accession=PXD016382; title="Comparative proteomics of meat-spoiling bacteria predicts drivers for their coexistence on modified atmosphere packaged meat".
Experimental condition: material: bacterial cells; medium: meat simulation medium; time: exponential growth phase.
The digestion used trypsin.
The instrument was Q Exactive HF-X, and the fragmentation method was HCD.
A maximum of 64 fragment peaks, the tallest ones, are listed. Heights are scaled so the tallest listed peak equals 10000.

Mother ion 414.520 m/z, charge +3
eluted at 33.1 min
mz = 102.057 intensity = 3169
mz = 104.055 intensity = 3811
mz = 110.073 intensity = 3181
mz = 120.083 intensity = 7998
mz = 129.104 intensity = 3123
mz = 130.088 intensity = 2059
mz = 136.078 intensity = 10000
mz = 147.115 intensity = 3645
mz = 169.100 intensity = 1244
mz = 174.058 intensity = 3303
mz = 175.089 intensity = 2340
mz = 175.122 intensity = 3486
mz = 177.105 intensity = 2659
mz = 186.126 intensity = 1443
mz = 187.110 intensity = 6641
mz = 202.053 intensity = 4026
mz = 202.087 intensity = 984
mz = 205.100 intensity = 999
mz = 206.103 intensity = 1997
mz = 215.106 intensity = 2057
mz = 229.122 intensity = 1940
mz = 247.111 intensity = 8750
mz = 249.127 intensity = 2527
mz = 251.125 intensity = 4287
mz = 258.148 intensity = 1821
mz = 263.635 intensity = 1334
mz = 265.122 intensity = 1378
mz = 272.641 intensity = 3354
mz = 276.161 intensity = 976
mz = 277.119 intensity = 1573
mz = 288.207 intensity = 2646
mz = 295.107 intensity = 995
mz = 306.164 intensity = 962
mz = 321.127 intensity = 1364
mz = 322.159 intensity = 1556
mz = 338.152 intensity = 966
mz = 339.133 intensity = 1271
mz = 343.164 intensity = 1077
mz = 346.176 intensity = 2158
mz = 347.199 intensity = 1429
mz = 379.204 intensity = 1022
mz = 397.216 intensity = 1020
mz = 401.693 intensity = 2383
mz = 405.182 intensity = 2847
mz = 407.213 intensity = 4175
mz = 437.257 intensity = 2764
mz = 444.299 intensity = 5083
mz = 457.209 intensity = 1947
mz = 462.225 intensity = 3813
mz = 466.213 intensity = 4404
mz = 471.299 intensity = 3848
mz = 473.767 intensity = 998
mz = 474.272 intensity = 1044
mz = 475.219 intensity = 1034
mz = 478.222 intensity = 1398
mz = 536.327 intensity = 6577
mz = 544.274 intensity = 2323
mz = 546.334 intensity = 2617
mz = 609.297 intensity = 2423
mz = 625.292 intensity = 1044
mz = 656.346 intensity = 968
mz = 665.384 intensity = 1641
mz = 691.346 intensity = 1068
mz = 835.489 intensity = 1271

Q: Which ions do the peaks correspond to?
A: 175.12: y_1+, 306.16: y_2+, 407.21: y_3+, 544.27: y_4+, 272.64: y_4++, 691.35: y_5+, 346.18: y_5++, 475.22: y_7++, 263.64: y_4-H2O++, 401.69: y_6-H2O++, 466.21: y_7-H2O++, 102.06: a_1+, 265.12: a_2+, 104.06: Imm-M, 110.07: Imm-H, 120.08: Imm-F, 136.08: Imm-Y

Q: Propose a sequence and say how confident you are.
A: EYEEFHTMR (prob. 99%)

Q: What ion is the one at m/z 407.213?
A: The peak at m/z 407.213 is assigned to y_3+, which represents the last 3 residues (TMR), charge 1+.